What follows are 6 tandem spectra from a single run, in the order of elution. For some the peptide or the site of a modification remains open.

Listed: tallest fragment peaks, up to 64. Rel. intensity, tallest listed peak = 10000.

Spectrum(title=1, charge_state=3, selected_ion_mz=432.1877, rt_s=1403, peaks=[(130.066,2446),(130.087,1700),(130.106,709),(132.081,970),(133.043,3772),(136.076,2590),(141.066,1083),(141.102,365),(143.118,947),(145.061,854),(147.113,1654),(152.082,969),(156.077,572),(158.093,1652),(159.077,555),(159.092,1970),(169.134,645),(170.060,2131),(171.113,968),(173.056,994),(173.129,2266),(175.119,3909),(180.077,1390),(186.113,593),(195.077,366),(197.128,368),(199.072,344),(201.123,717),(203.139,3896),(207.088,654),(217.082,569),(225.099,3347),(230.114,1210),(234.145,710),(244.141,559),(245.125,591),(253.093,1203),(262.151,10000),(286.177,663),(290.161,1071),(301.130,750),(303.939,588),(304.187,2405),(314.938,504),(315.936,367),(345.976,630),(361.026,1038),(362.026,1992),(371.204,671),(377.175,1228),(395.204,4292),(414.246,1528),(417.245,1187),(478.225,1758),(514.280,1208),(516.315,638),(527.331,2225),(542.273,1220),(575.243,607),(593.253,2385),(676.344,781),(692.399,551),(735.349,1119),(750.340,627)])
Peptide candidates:
* HSLGFC(+57.02)DTN(+0.98)SR (99%)
Formula: C52H79N17O20S
Theoretical neutral mass: 1293.5408 Da
Intensity explained: 40%
Bonds covered: 8 of 10
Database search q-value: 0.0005
Order not fixed by the main ion series: H1-S2, L3-G4
Peak identities:
m/z 133.043: C(cam) immonium
m/z 158.093: y1-NH3
m/z 175.119: y1
m/z 207.088: b2-H2O
m/z 225.099: b2
m/z 244.141: y2-H2O
m/z 245.125: y2-NH3
m/z 262.151: y2
m/z 377.175: y3
m/z 395.204: b4
m/z 478.225: y4
m/z 514.280: a5
m/z 542.273: b5
m/z 575.243: y5-H2O
m/z 593.253: y5

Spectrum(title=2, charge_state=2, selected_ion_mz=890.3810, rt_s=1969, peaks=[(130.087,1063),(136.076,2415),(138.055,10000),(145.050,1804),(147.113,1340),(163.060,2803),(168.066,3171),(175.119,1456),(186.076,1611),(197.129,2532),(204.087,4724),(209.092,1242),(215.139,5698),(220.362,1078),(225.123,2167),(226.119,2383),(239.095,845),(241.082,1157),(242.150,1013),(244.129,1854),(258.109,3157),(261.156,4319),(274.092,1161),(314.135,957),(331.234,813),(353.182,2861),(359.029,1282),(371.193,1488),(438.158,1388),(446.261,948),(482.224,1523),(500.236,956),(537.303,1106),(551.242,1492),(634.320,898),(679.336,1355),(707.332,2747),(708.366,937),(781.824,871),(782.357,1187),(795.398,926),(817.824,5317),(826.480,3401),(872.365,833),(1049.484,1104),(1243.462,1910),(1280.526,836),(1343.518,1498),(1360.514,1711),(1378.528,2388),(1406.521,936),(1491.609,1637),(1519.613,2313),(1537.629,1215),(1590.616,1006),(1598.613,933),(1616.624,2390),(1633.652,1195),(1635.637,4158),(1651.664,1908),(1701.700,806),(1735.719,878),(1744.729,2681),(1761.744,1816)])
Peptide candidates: no reliable match

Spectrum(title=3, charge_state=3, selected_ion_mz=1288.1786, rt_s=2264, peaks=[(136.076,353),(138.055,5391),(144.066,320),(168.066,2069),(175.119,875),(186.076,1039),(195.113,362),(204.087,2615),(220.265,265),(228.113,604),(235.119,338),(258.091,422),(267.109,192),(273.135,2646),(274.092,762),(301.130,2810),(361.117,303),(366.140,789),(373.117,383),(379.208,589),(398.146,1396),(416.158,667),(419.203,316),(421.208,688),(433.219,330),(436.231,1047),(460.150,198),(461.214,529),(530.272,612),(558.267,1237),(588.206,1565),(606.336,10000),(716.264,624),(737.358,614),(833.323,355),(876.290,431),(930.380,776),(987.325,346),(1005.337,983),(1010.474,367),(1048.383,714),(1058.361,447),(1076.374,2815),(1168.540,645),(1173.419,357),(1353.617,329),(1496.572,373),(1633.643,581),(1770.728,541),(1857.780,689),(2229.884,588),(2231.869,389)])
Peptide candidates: none found

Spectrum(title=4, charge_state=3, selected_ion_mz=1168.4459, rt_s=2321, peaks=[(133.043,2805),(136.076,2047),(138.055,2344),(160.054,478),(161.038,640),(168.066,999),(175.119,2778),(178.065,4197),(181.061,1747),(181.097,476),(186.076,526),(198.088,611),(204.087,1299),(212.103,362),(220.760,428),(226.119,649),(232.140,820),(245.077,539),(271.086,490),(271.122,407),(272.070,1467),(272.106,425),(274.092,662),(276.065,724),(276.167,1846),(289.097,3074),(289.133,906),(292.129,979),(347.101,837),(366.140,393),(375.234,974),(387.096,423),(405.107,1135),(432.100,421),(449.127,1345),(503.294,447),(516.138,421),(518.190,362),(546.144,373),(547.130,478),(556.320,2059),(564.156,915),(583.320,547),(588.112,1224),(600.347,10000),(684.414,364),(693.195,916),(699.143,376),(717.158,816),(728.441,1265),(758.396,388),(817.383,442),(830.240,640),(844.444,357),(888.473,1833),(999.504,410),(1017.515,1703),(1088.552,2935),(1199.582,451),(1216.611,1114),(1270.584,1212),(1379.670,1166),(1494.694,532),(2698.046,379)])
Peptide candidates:
* C(+57.02)QC(+57.02)DELC(+57.02)SYYQSC(+57.02)C(+57.02)ADYQAEC(+57.02)KPQVTR and an aluminium ion in place of three protons (+23.958 Da), position not fixed by the fragments (90%)
Peak identities:
m/z 133.043: a1
m/z 136.076: Y immonium
m/z 175.119: y1
m/z 226.119: int. PQ
m/z 271.086: b2-H2O
m/z 272.070: b2-NH3
m/z 276.167: y2
m/z 289.097: b2
m/z 289.133: int. C(+57.02)K
m/z 292.129: int. YQ
m/z 347.101: int. C(+57.02)AD
m/z 375.234: y3
m/z 432.100: b3-NH3
m/z 449.127: b3
m/z 503.294: y4
m/z 583.320: y5-NH3
m/z 588.112: b4
m/z 600.347: y5
m/z 699.143: b5-H2O
m/z 717.158: b5
m/z 728.441: y6
m/z 830.240: b6
m/z 888.473: y7
m/z 999.504: y8-H2O
m/z 1017.515: y8
m/z 1088.552: y9
m/z 1199.582: y10-NH3
m/z 1216.611: y10
m/z 1379.670: y11
m/z 1494.694: y12

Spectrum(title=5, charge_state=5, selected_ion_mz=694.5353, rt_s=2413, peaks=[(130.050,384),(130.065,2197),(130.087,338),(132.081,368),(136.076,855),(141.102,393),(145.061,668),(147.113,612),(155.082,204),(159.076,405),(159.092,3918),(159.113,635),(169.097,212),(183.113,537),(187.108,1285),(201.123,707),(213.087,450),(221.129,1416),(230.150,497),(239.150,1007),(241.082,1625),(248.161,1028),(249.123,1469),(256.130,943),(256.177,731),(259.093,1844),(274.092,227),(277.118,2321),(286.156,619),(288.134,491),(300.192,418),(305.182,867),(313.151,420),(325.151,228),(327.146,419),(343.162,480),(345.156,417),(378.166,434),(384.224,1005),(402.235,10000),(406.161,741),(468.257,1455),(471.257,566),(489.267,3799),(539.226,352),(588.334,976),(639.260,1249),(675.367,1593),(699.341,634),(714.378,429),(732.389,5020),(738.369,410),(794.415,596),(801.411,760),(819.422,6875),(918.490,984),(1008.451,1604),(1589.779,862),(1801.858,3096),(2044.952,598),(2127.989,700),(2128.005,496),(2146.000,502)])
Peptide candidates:
* VRPDSSGHGN(+0.98)TRPINPDWGTFEEVSGSVSPGTK (95%)
Formula: C148H226N44O53
Theoretical neutral mass: 3467.6342 Da
Intensity explained: 88%
Bonds covered: 19 of 32
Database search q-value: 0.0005
Order not fixed by the main ion series: V1-R2, P3-D4, S5-G7, H8-N10, T11-I14, P16-D17, W18-G19, F21-E23
Peak identities:
m/z 130.087: y1-NH3
m/z 145.061: int. SG
m/z 147.113: y1
m/z 155.082: int. PG
m/z 159.076: int. GT
m/z 159.092: W immonium
m/z 159.113: int. VS-CO
m/z 169.097: int. VS-H2O
m/z 187.108: int. VS
m/z 213.087: int. PD
m/z 221.129: int. TF-CO
m/z 230.150: y2-H2O
m/z 239.150: b2-NH3
m/z 241.082: int. EE-H2O
m/z 248.161: y2
m/z 249.123: int. TF
m/z 256.130: int. PGT
m/z 256.177: b2
m/z 259.093: int. EE
m/z 277.118: int. FE
m/z 286.156: y6-NH3++
m/z 305.182: y3
m/z 313.151: b6-NH3++
m/z 327.146: int. WGT-H2O
m/z 343.162: int. SPGT
m/z 345.156: int. WGT
m/z 378.166: int. TFE
m/z 384.224: y4-H2O
m/z 402.235: y4
m/z 406.161: int. FEE
m/z 468.257: b4
m/z 471.257: y5-H2O
m/z 489.267: y5
m/z 588.334: y6
m/z 675.367: y7
m/z 699.341: b7
m/z 714.378: y8-H2O
m/z 732.389: y8
m/z 738.369: b14++
m/z 801.411: y9-H2O
m/z 819.422: y9
m/z 918.490: y10
m/z 1008.451: b10
m/z 1589.779: b15
m/z 1801.858: b17
m/z 2044.952: b19
m/z 2127.989: b20-H2O
m/z 2146.000: b20

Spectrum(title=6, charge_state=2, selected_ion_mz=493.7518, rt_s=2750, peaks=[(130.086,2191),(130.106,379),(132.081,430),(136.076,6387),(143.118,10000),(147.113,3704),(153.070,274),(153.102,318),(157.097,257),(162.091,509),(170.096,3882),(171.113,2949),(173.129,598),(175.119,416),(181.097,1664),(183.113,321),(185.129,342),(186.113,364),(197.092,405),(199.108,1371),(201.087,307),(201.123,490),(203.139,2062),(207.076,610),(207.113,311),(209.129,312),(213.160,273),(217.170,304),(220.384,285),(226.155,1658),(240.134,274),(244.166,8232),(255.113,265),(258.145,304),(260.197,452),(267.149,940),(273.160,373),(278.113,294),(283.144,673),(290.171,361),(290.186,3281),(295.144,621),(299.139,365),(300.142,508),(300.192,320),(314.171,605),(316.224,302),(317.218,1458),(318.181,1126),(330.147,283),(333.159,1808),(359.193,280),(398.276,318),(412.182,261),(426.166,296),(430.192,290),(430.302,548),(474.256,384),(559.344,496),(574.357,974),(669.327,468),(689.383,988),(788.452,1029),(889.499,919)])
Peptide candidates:
* (+57.02)-IFFYDPK (90%)
Formula: C50H67N9O12
Theoretical neutral mass: 985.4909 Da
Intensity explained: 57%
Bonds covered: 5 of 6
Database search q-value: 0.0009
Order not fixed by the main ion series: F3-Y4
Peak identities:
m/z 130.086: y1-NH3
m/z 136.076: Y immonium
m/z 143.118: a1
m/z 147.113: y1
m/z 171.113: b1
m/z 226.155: y2-H2O
m/z 244.166: y2
m/z 267.149: int. FF-CO
m/z 290.186: a2
m/z 295.144: int. FF
m/z 318.181: b2
m/z 359.193: y3
m/z 426.166: int. FYD
m/z 669.327: y5

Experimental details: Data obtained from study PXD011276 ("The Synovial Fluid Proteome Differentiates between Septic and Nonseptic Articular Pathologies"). The sample was prepared from Equus caballus. Experimental condition: material: synovial fluid; health: osteochondrosis; extract: ProteoMiner low-abundance protein enrichment, on-bead tryptic digest. The protease here was trypsin. Instrument of acquisition: Q Exactive.